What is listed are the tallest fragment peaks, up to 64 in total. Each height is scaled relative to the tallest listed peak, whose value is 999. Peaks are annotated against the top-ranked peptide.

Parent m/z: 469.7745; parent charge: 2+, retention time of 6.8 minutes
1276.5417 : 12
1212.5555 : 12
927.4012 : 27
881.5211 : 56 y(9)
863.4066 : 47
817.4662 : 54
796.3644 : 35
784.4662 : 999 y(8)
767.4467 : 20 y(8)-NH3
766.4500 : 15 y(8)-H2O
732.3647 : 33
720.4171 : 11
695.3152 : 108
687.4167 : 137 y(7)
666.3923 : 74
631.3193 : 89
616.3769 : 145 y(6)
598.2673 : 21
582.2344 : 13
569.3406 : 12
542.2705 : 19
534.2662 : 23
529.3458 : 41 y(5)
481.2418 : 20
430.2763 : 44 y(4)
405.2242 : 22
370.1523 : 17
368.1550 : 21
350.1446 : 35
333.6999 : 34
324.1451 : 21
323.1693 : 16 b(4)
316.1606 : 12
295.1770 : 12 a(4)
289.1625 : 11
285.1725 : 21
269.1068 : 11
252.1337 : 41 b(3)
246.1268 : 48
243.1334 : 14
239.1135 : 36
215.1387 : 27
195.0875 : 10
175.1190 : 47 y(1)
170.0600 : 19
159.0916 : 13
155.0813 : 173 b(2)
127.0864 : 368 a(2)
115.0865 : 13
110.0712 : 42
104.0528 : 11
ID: GPPASVAALR (confidence 99%)
Modified residues: none
Share of listed intensity explained: 67%
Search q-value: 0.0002
Measured neutral mass: 937.534 Da
Order taken from the database: A7-L9

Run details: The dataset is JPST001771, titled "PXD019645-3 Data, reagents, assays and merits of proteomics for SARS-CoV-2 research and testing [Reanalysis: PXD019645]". Peptides were produced with trypsin as the protease. Spectrometer: Orbitrap Fusion Lumos.